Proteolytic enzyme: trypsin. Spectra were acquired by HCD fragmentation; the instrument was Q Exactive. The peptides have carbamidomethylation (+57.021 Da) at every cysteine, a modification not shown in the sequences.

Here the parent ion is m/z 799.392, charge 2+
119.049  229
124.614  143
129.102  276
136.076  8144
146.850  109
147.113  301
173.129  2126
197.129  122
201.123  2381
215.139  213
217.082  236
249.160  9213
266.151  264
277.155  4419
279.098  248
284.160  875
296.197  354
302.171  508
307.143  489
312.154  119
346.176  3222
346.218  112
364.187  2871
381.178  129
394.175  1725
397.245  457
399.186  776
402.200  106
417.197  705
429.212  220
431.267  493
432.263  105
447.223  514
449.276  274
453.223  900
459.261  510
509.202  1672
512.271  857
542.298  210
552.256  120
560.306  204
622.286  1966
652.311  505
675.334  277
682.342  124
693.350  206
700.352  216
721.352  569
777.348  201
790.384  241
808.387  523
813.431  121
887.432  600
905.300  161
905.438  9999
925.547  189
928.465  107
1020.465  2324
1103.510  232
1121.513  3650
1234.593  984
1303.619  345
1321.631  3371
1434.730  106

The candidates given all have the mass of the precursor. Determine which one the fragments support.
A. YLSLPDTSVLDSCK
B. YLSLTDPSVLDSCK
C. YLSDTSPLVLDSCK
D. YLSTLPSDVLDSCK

YLSLTDPSVLDSCK, labeled B. b and y ions with a match: 14 for A, 16 for B, 11 for C and 12 for D.

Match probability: 0.99
Ions assigned:
ion	m/z
y8	905.438
a2	249.160
Imm-Y	136.076
b2	277.155
y10	1121.513
y12	1321.631
b3-H2O	346.176
b3	364.187
internal-LS	201.123
y9	1020.465
internal-LS-CO	173.129
y5	622.286
y3	394.175
y4	509.202
y11	1234.593
y8²⁺	453.223
internal-PSV	284.160
internal-PSVLD	512.271
internal-DPSV	399.186
internal-SLTD	417.197
y8-H2O	887.432
y6	721.352
y7	808.387
b4-H2O	459.261
internal-SLT	302.171
y12-H2O²⁺	652.311
y2	307.143
internal-PSVL	397.245
y12-H2O	1303.619
y1	147.113
b6-H2O	675.334
y1-H2O	129.102
internal-PSV-H2O	266.151
internal-TD	217.082
y10-H2O	1103.510
internal-LT	215.139
b6	693.350
b5-H2O	560.306
internal-LT-H2O	197.129
y10-H2O²⁺	552.256